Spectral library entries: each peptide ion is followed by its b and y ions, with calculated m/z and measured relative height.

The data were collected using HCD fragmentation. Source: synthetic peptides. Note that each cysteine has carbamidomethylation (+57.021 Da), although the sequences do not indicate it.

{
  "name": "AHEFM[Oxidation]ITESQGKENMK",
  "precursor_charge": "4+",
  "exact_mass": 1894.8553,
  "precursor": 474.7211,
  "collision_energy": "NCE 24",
  "MZ": [147.113, 209.103, 316.628, 338.146, 384.517, 422.212, 423.694, 459.215, 461.227, 471.223, 485.214, 525.748, 576.272, 632.250, 632.814, 706.355, 745.334, 921.446],
  "height": [9, 8, 24, 4, 7, 3, 7, 31, 21, 4, 36, 36, 100, 42, 46, 10, 3, 7],
  "assignment": ["y1", "b2", "b5++", "b3", "y10+++", "y11+++", "b7++", "b12+++", "y8++", "y12+++", "b4", "y9++", "y10++", "b5", "y11++", "y6", "b6", "y8"]
}

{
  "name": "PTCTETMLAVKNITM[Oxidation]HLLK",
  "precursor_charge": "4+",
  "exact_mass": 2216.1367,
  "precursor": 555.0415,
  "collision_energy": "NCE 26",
  "MZ": [147.113, 187.144, 199.108, 260.197, 329.188, 329.191, 428.588, 460.186, 466.283, 493.279, 509.963, 543.646, 557.326, 589.229, 606.860, 642.379, 653.323, 657.375, 673.686, 673.826, 690.276, 698.921, 707.369, 758.423, 764.441, 814.965, 821.317, 930.010, 985.550],
  "height": [11, 3, 3, 4, 3, 3, 11, 4, 23, 14, 8, 8, 14, 17, 24, 100, 4, 9, 16, 4, 35, 91, 10, 10, 21, 9, 22, 9, 8],
  "assignment": ["y1", "y3++", "b2", "y2", "y8+++", "y5++", "y11+++", "b4", "y12+++", "y8++", "y13+++", "y14+++", "y9++", "b5", "y10++", "y11++", "b17+++", "y5", "y17+++", "b12++", "b6", "y12++", "y18+++", "y6", "y13++", "y14++", "b7", "y16++", "y8"]
}

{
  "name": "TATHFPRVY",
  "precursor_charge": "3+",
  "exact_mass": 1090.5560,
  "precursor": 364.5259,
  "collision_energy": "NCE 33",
  "MZ": [173.092, 182.081, 206.103, 267.655, 281.150, 341.190, 406.214, 409.719, 411.199, 437.251, 460.243, 495.761, 534.303, 681.372, 818.431, 919.478],
  "height": [5, 5, 1, 1, 1, 1, 1, 22, 2, 7, 4, 2, 100, 69, 9, 1],
  "assignment": ["b2", "y1", "b4++", "y4++", "y2", "y5++", "b7++", "y6++", "b4", "y3", "y7++", "y8++", "y4", "y5", "y6", "y7"]
}

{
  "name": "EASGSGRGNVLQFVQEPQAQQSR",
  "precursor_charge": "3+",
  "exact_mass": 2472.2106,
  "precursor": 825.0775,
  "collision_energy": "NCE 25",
  "MZ": [175.119, 201.087, 262.151, 288.119, 390.210, 407.712, 432.173, 458.218, 472.233, 514.760, 518.268, 536.263, 578.789, 585.797, 589.305, 645.295, 652.323, 659.331, 701.857, 717.364, 723.360, 765.887, 779.902, 814.417, 830.408, 915.428, 942.964, 943.459, 978.482, 1028.512, 1042.511, 1071.518, 1093.557, 1106.541, 1137.073, 1156.571, 1170.586, 1172.591, 1303.639, 1317.655, 1402.707, 1445.713, 1530.766, 1659.808],
  "height": [2, 2, 5, 1, 8, 36, 1, 4, 3, 5, 7, 9, 28, 3, 7, 3, 44, 4, 23, 4, 2, 10, 1, 100, 29, 10, 1, 36, 3, 13, 2, 50, 2, 1, 3, 16, 13, 2, 9, 9, 10, 2, 3, 7],
  "assignment": ["y1", "b2", "y2", "b3", "y3", "y7++", "b5", "b10++", "y8++", "b11++", "y4", "y9++", "b12++", "y10++", "y5", "b7", "b13++", "y11++", "b14++", "y6", "y12++", "b15++", "y13++", "y7", "b16++", "b10", "b18++", "y8", "b19++", "b11", "b20++", "y9", "y20++", "b21++", "y21++", "b12", "y10", "y22++", "b13", "y11", "b14", "y12", "b15", "b16"]
}

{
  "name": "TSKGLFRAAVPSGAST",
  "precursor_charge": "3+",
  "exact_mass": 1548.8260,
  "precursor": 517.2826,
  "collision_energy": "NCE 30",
  "MZ": [120.066, 189.087, 207.098, 317.182, 374.203, 395.732, 431.251, 466.769, 516.303, 519.241, 564.830, 608.346, 617.333, 636.857, 672.375, 715.891, 932.531, 1031.600, 1272.706],
  "height": [82, 69, 68, 2, 3, 3, 4, 12, 70, 13, 10, 21, 4, 84, 100, 24, 8, 58, 3],
  "assignment": ["y1", "b2", "y2", "b3", "b4", "b7++", "b8++", "b9++", "b10++", "y6", "b11++", "b12++", "y13++", "b13++", "b14++", "b15++", "b9", "b10", "b13"]
}

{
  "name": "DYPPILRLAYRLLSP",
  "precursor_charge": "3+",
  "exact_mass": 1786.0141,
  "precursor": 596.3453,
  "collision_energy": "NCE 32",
  "MZ": [116.071, 203.103, 279.098, 376.150, 544.832, 601.374, 657.916, 706.443, 748.435, 754.969, 792.967, 819.472, 836.483, 932.556],
  "height": [4, 3, 6, 1, 1, 3, 11, 100, 1, 94, 1, 1, 1, 1],
  "assignment": ["y1", "y2", "b2", "b3", "y9++", "y10++", "y11++", "y12++", "y6", "y13++", "b13++", "y7", "b14++", "y8"]
}

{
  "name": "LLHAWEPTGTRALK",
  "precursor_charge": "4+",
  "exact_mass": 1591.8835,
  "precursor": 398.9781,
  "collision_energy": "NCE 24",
  "MZ": [147.113, 227.175, 281.840, 311.179, 323.206, 364.234, 373.730, 375.700, 422.256, 435.271, 456.246, 493.940, 645.404, 746.452],
  "height": [18, 3, 30, 3, 3, 5, 15, 10, 100, 10, 4, 10, 15, 12],
  "assignment": ["y1", "b2", "y8+++", "b5++", "y6++", "b3", "y7++", "b6++", "y8++", "b4", "y12+++", "y13+++", "y6", "y7"]
}

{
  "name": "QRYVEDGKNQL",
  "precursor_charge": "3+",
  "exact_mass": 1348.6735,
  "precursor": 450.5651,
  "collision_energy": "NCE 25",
  "MZ": [132.102, 224.619, 260.160, 274.153, 285.167, 338.674, 374.203, 396.188, 448.230, 488.746, 545.767, 547.299, 559.320, 609.797, 611.315, 674.347, 676.341, 791.368, 803.389, 848.390],
  "height": [48, 13, 81, 12, 11, 42, 10, 18, 60, 9, 26, 100, 39, 44, 14, 92, 37, 10, 44, 7],
  "assignment": ["y1", "b3++", "y2", "b4++", "b2", "b5++", "y3", "b6++", "b3", "b8++", "b9++", "b4", "y5", "b10++", "y10++", "y6", "b5", "b6", "y7", "b7"]
}

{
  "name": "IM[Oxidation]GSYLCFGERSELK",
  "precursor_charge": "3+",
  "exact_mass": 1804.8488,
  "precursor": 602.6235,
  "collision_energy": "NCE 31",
  "MZ": [147.113, 260.197, 261.127, 316.690, 318.148, 381.211, 389.239, 405.180, 409.722, 476.271, 483.256, 563.271, 568.244, 619.814, 632.373, 681.328, 701.345, 709.316, 744.861, 761.415, 773.372, 818.437, 846.890, 965.505, 1125.536, 1238.620, 1488.715],
  "height": [21, 29, 19, 1, 4, 1, 1, 1, 1, 3, 3, 15, 3, 15, 5, 2, 15, 1, 12, 2, 100, 12, 40, 12, 17, 5, 1],
  "assignment": ["y1", "y2", "b2", "y5++", "b3", "y6++", "y3", "b4", "y7++", "y4", "y8++", "y9++", "b5", "y10++", "y5", "b6", "y11++", "b12++", "y12++", "y6", "y13++", "y7", "y14++", "y8", "y9", "y10", "y12"]
}

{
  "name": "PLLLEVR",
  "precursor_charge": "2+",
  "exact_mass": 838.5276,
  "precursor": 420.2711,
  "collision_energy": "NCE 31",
  "MZ": [175.119, 211.144, 274.187, 324.228, 403.230, 437.312, 516.314, 629.398, 742.482],
  "height": [9, 37, 21, 8, 9, 1, 34, 100, 51],
  "assignment": ["y1", "b2", "y2", "b3", "y3", "b4", "y4", "y5", "y6"]
}